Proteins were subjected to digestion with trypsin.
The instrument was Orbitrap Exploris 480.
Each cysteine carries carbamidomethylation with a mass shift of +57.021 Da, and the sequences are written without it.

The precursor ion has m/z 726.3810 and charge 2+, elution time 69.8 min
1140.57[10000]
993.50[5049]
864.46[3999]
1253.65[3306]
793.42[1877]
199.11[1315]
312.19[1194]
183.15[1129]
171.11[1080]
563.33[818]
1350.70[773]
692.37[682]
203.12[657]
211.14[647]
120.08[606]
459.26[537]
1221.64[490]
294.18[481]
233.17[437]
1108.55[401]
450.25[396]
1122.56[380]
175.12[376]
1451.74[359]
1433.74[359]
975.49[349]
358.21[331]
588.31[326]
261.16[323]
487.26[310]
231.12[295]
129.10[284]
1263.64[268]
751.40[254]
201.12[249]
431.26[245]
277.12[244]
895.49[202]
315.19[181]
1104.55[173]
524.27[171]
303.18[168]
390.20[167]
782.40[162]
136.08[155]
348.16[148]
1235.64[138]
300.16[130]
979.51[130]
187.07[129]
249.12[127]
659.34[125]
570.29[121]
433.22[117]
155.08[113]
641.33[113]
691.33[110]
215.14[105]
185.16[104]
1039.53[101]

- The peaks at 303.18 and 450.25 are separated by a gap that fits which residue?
  Here the gap is 147.07, a match for phenylalanine (F) with its residue mass of 147.07.

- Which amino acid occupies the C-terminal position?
  R, that is, arginine.

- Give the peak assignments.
    1140.57 y9
  993.50 y8
  864.46 y7
  1253.65 y10
  793.42 y6
  199.11 b2
  312.19 b3
  183.15 int. PI-CO
  171.11 a2
  563.33 y4
  1350.70 y11
  692.37 y5
  211.14 int. PI
  120.08 imm F
  459.26 b4
  294.18 b3-H2O
  233.17 int. IF-CO
  450.25 y3
  1122.56 y9-H2O
  175.12 y1
  1451.74 parent
  975.49 y8-H2O
  358.21 int. PIF
  588.31 b5
  261.16 int. IF
  487.26 int. PIFE
  431.26 a4
  277.12 int. FE
  303.18 y2
  390.20 int. IFE
  348.16 int. FEA
  1235.64 y10-H2O
  249.12 int. FE-CO
  659.34 b6
  570.29 b5-H2O
  433.22 y3-NH3
  641.33 b6-H2O

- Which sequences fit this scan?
  TPIFEATELFQR (0.99)

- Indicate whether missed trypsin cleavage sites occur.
  No site was missed.

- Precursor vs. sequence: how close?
  The error is +1.3 ppm, given a calculated m/z of 726.3801.

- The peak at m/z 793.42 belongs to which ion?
  The ion observed at m/z 793.42 is y6. It represents the last 6 residues (TELFQR), charge 1+.

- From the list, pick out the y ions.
  y1, y2, y3, y4, y5, y6, y7, y8, y9, y10 and y11.